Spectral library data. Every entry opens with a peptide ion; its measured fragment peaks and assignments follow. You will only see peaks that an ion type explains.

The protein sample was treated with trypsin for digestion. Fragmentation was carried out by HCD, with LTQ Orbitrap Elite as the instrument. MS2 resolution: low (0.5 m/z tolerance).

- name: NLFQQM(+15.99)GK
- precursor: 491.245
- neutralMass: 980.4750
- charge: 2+
m/e  Abund %  label
755.38  36  y6 13C
754.45  66  y6
607.32  24  y5
590.32  25  y5-NH3
589.34  7  y5-H2O
479.26  14  y4
461.21  8  y4-H2O
377.79  9  y6(2+)
375.27  13  b3
357.31  7  b3-H2O
351.20  9  y3
228.12  25  b2
200.15  100  a2
147.11  13  y1
129.11  16  y1-H2O
120.00  22  imm. F
Conf.: almost certain

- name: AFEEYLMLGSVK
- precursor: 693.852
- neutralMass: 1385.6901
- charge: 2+
m/e  Abund %  label
1169.66  15  y10 13C
1168.64  35  y10
1150.65  8  y10-H2O
1040.64  16  y9 13C
1039.65  27  y9
1021.58  6  y9-H2O
911.56  15  y8 13C
910.57  47  y8
748.39  12  y7 13C
747.45  39  y7
635.39  9  y6 13C
634.41  45  y6
504.29  6  y5 13C
503.36  34  y5
477.23  7  b4
391.24  5  y4 13C
390.24  37  y4
372.37  5  y4-H2O
348.20  12  b3
333.26  11  y3
219.12  58  b2
191.15  100  a2
147.14  11  y1
136.06  20  imm. Y
129.04  7  y1-H2O
Conf.: almost certain